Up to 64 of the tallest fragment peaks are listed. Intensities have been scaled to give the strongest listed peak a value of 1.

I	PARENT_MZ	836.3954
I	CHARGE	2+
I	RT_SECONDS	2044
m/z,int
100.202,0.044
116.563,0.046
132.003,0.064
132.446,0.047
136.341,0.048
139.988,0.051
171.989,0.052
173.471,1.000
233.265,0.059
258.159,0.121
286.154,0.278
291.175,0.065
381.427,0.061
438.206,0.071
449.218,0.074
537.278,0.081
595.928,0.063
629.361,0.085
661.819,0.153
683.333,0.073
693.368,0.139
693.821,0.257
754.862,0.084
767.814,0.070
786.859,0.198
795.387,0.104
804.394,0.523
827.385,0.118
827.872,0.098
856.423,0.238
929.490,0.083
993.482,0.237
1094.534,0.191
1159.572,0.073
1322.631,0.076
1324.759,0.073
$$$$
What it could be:
- VWYETHYGVVM(ox)GSK: 99%
Modifications: oxidation on M11
Formula: C77H110N18O22S
Calculated mass: 1670.7763 Da
Mass error: -0.0 ppm
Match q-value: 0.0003
Source protein: 40S ribosomal protein S8 (rps8b, B6K5Q4)
Protein's organism: Schizosaccharomyces japonicus
Residues whose order the peaks leave open: G8-V9, M11-K14
Ions assigned:
438.206  y4
537.278  y5
693.368  y7
856.423  y8
993.482  y9
1094.534  y10
693.821  y12^2
786.859  y13^2
286.154  b2
449.218  b3
629.361  y7-CH4SO
929.490  y9-CH4SO
1159.572  y11-CH4SO
1322.631  y12-CH4SO
661.819  y12-CH4SO^2
754.862  y13-CH4SO^2
258.159  a2
804.394  precursor-CH4SO^2
827.385  precursor-H2O^2
827.872  precursor-NH3^2

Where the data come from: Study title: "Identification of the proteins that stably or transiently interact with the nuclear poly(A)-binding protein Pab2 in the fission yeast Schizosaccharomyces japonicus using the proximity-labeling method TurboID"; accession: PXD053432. Species sampled: Schizosaccharomyces japonicus. The sample: material: vegetative cells; genotype: Pab2-TurboID fusion; treatment: bait: Pab2-TurboID proximity labeling; extract: streptavidin enrichment of biotinylated proteins. Digestion of the proteins employed trypsin. MS instrument: Orbitrap Fusion | fragmentation: HCD.